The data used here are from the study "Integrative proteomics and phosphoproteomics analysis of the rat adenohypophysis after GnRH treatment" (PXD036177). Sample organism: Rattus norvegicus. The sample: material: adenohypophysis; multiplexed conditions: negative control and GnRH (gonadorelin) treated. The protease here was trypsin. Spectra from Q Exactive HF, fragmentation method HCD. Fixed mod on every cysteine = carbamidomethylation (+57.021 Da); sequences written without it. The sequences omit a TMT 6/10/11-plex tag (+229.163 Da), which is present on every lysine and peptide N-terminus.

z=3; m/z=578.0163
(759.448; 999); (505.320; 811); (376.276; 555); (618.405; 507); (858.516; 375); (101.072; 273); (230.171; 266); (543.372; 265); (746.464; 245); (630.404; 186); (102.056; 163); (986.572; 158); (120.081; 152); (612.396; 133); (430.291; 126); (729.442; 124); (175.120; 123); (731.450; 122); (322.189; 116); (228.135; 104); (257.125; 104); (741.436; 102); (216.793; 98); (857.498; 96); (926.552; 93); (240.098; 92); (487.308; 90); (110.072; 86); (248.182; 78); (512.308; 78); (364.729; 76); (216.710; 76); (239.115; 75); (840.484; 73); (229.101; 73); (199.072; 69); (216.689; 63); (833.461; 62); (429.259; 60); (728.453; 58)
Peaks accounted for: y1 at 376.28, y2 at 505.32, y3 at 618.41, y4 at 746.46, b2 at 430.29, b3 at 543.37, b4 at 630.40, b5 at 759.45, b6 at 858.52, b7 at 986.57, y2-H2O at 487.31, y4-H2O at 728.45, y4-NH3 at 729.44, y4-H2O^2 at 364.73, y5-NH3 at 857.50, b4-H2O at 612.40, b5-H2O at 741.44, a5 at 731.45, internal VQ at 228.14, internal QQ at 257.13, immonium Q at 101.07, immonium E at 102.06, intact tag at 230.17
Candidate: SLLSEVQQLEK, very strong
Formula: C71[13C]8H136N16[15N]2O24; Monoisotopic mass: 1731.0184 Da; Precursor error: +5.0 ppm; Share of listed intensity explained: 80%; Protein: DNA repair protein XRCC4 (Xrcc4, A0A8I5Y5Z6); Taxon: Rattus norvegicus; Neutral mass: 1731.027 Da